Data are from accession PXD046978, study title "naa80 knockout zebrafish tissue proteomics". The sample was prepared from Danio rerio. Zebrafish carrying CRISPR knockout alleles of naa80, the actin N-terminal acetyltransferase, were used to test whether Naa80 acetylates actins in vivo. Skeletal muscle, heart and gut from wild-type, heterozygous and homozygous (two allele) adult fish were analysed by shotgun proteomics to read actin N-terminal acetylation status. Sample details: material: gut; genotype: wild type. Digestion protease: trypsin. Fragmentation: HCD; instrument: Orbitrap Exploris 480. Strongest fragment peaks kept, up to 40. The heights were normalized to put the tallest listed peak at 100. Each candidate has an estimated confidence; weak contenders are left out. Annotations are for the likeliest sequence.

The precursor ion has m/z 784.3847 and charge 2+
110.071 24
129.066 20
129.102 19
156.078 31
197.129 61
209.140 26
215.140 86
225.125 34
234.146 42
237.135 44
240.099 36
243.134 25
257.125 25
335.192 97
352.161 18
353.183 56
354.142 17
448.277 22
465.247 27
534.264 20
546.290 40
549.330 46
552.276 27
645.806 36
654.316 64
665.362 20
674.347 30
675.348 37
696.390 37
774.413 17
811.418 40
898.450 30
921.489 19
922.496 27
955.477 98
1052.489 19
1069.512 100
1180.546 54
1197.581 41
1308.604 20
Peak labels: 234.15 -> y2+ | 335.19 -> y3+ | 448.28 -> y4+ | 549.33 -> y5+ | 696.39 -> y6+ | 811.42 -> y7+ | 898.45 -> y8+ | 955.48 -> y9+ | 1069.51 -> y10+ | 1197.58 -> y11+ | 243.13 -> b2+ | 129.10 -> y1-H2O+ | 1052.49 -> y10-NH3+ | 1180.55 -> y11-NH3+ | 1308.60 -> y12-NH3+ | 654.32 -> y12-H2O++ | 225.13 -> b2-H2O+ | 353.18 -> b3-H2O+ | 215.14 -> a2+ | 257.13 -> internal QQ
Proposed sequence: EIQQNGSDFTITSK - 0.99
Chemical formula: C66H106N18O26
Theoretical neutral mass: 1566.7526 Da
Mass error: +1.5 ppm
Bonds covered: 11 of 13
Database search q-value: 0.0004
Observed mass: 1566.755 Da